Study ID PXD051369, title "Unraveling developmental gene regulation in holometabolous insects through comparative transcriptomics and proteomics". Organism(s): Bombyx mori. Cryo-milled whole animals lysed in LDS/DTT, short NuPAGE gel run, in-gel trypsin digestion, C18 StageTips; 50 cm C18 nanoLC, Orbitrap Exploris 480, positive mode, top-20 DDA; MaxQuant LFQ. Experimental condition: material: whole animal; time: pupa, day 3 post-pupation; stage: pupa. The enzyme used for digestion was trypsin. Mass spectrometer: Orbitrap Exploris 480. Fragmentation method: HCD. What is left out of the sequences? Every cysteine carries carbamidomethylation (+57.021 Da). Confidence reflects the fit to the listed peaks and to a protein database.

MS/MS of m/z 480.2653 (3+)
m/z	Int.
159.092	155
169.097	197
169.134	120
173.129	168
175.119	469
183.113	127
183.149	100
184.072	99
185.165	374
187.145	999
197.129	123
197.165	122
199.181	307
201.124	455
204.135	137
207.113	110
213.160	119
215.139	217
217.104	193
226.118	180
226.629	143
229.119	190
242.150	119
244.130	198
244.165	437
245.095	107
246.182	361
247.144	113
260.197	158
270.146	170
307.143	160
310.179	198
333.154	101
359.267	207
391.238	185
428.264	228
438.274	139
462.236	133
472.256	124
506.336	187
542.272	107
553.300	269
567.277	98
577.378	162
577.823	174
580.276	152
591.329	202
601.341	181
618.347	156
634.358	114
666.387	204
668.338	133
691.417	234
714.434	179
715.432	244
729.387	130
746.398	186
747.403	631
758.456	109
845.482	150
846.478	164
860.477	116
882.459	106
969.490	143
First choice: KIDLSSELDKYK, 90%
Matched intensity: 8%; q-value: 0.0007; Protein: Aminotransferase class I/classII large domain-containing protein (101742893, A0A8R2ANJ4); Protein positions: 386-397; Neutral mass: 1437.774 Da
Peak identities:
- 310.18: y_2+
- 438.27: y_3+
- 553.30: y_4+
- 666.39: y_5+
- 882.46: y_7+
- 969.49: y_8+